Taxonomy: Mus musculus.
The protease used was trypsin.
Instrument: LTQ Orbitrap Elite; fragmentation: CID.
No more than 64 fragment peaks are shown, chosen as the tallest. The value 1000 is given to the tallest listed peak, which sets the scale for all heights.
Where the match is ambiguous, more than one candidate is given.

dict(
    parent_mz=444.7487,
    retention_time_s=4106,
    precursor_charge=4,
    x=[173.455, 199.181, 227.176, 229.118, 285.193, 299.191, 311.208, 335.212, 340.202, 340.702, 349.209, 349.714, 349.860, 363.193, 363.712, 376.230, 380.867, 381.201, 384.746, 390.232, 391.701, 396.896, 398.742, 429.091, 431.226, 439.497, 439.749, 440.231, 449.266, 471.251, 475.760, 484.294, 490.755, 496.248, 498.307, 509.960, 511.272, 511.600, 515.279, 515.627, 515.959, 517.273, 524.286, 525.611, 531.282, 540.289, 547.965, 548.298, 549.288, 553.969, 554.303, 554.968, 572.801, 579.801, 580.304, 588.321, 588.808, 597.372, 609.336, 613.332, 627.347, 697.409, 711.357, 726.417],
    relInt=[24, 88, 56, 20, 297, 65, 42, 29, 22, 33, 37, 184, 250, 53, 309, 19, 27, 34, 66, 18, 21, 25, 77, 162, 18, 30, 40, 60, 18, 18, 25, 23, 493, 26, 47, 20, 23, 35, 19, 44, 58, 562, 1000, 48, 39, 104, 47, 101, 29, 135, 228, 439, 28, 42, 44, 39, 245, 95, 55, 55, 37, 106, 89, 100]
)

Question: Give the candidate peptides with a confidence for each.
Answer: LLKPNMVTPGHAC[+57.0215]PIK
How sure: 0.99
Alternatives: nothing close

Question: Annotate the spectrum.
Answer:
- a2, 199.181
- b2, 227.176
- b6-H2O++, 340.202
- b6++, 349.209
- y6++, 363.193
- b7-NH3++, 390.232
- y7++, 391.701
- b11+++, 396.896
- b7++, 398.742
- y8++, 440.231
- b8++, 449.266
- y9++, 490.755
- y10-H2O++, 531.282
- y10++, 540.289
- y15+++, 554.968
- y5, 588.321
- b6, 697.409
- y13++, 711.357